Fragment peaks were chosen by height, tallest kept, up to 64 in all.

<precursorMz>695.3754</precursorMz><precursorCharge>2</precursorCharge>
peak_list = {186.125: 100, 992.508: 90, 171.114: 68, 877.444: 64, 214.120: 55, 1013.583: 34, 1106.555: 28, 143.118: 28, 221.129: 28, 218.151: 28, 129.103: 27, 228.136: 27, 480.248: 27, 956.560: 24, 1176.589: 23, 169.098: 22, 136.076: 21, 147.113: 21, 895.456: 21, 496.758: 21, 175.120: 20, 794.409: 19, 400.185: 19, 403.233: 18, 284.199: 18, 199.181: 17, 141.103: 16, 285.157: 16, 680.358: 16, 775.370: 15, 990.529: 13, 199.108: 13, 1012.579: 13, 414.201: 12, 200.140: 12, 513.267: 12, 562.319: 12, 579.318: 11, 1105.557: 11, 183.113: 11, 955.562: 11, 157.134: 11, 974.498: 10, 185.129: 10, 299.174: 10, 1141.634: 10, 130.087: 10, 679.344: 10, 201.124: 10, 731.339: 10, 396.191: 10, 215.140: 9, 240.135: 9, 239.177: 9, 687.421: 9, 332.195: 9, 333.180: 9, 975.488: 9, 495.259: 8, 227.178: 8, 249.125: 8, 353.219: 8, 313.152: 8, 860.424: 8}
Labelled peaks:
ion	m/z
y1+	147.113
y2+	218.151
y3+	333.180
y4+	480.248
y5+	579.318
y6+	680.358
y7+	794.409
y8+	895.456
y9+	992.508
y9++	496.758
y10+	1106.555
b2+	171.114
b3+	284.199
y1-H2O+	129.103
y1-NH3+	130.087
y2-H2O+	200.140
y2-NH3+	201.124
y8-H2O+	877.444
y9-H2O+	974.498
y9-NH3+	975.488
a2+	143.118
internal ALN	299.174
internal NPT	313.152
internal PTNT	414.201
internal PTNTV	513.267
Plausible peptides: {"VALNPTNTVFDAK": "99%"}
Modified residues: none
Precursor mass error: +4.5 ppm
Measured neutral mass: 1388.736 Da
Termini: one end was not made by the enzyme
Order not shown by the fragments: V1-A2

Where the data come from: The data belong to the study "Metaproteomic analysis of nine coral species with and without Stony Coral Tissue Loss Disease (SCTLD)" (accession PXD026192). The sample: organism: Pseudodiploria strigosa; material: coral nubbin (tissue with skeleton). The protease used was trypsin. Acquired on Orbitrap Fusion Lumos.